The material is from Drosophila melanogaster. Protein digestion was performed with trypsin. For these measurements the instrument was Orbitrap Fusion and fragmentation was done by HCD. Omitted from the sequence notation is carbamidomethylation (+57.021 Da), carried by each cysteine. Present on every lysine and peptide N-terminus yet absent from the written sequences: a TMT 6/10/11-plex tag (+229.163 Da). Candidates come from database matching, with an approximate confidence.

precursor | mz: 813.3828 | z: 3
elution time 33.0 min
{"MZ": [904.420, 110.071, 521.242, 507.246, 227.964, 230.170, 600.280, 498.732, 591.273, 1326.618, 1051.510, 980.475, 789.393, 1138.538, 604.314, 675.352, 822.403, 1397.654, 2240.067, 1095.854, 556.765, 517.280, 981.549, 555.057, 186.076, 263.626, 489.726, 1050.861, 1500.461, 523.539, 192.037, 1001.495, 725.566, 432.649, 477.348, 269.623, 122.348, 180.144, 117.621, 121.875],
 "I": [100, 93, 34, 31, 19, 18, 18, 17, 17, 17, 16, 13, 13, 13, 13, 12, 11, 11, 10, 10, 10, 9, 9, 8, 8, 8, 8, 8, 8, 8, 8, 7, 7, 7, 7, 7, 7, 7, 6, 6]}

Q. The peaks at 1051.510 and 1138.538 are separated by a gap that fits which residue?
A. Observed difference: 87.028. Matching residue: serine (S). Residue mass: 87.032.

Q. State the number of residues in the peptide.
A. The peptide has 20 residues.

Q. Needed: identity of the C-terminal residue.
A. D (aspartate).

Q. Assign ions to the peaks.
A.
- 822.403: y5
- 980.475: y7
- 1051.510: y8
- 1138.538: y9
- 1326.618: y11
- 1397.654: y12
- 517.280: b3
- 604.314: b4
- 675.352: b5
- 789.393: b6
- 904.420: b7
- 521.242: b8^2+
- 556.765: b9^2+
- 600.280: b10^2+
- 591.273: b10-18^2+
- 110.071: H immonium
- 230.170: tag ion

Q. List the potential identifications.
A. ASESANDHASTSAGTSKDED
Posterior probability: 99%

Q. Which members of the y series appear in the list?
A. y5, y7, y8, y9, y11 and y12.